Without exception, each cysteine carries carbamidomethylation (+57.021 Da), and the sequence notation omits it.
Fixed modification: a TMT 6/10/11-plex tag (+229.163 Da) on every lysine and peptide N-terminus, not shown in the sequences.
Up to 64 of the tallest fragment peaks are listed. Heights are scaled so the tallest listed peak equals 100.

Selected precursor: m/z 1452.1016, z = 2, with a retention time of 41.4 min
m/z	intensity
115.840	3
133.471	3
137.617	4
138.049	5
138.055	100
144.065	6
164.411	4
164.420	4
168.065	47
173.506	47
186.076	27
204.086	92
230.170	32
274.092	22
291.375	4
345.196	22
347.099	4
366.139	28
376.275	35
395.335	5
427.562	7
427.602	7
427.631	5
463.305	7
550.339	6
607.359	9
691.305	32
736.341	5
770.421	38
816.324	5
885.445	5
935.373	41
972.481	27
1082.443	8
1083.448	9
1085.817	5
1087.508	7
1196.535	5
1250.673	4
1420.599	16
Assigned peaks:
230.17  tag ion
345.20  b1
376.28  y1
463.31  y2
550.34  y3
607.36  y4
691.31  b5
770.42  y5
885.45  y6
935.37  b7
972.48  y7
1082.44  b8
1083.45  b8 M+1
1087.51  y8
Proposed peptide: DSGSDEDFLM(+15.99)EDDDDSDYGSSK (prob. 99%)
PTMs: oxidation on M10
Theoretical neutral mass: 2902.1864 Da
Mass error: +0.8 ppm
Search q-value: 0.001
Precursor neutral mass: 2902.189 Da

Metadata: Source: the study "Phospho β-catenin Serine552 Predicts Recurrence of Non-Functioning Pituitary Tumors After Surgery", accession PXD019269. The sample derives from Homo sapiens. The sample: material: pituitary tumour tissue; clinical group: non-functioning pituitary tumour; extract: TiO2 phosphopeptide enrichment; tmt channels: non-invasive/non-recurrent (126), invasive (127, 129), recurrent (130); fraction: bRPLC fraction 11. The protease here was trypsin. Data were collected with HCD fragmentation on LTQ Orbitrap.